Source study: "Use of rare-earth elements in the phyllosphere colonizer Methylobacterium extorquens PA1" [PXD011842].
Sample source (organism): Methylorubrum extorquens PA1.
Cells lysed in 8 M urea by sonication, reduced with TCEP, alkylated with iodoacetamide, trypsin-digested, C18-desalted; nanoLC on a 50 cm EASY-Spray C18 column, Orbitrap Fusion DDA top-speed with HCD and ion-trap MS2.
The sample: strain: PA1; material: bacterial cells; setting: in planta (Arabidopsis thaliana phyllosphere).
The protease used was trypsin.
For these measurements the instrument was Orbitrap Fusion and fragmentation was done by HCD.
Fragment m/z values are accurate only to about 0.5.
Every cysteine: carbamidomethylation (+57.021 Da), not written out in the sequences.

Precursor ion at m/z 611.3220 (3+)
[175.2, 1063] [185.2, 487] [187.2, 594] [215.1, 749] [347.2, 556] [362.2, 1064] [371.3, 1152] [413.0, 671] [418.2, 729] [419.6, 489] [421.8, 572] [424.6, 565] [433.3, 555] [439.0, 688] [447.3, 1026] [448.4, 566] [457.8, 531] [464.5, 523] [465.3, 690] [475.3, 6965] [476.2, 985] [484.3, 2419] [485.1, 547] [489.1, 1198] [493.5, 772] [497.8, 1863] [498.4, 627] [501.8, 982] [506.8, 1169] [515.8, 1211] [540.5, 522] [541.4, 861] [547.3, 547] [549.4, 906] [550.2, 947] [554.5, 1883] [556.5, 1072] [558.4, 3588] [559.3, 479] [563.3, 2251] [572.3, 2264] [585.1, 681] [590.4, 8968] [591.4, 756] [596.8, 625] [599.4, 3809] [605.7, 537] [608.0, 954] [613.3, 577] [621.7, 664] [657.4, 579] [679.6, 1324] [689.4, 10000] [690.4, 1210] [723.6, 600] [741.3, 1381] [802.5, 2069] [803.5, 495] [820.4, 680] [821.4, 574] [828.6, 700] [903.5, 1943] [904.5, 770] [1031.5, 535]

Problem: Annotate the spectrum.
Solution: y1 = 175.2, b3^2 = 185.2, y3 = 347.2, b6^2 = 371.3, y4 = 418.2, b8^2 = 465.3, y5 = 475.3, y5 13C = 476.2, b4 = 484.3, b9-H2O^2 = 506.8, b9^2 = 515.8, y6-H2O or b10^2 = 572.3, y6 = 590.4, y6 13C = 591.4, b12^2 = 679.6, y7 = 689.4, y7 13C = 690.4, b6 = 741.3, y8 = 802.5, y8 13C = 803.5, b7 = 828.6, y9 = 903.5, y9 13C = 904.5

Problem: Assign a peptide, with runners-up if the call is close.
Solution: VRIDKESTTIVDGAGDR (secure, 99%)

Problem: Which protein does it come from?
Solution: Chaperonin GroEL (groL, A0AAX3WAC8), residues 323 to 339.

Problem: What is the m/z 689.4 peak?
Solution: Ion y7 is the peak at m/z 689.4: the last 7 residues (VDGAGDR), charge 1+.

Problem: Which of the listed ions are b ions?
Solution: b3, b4, b6, b7, b8, b9 and b12.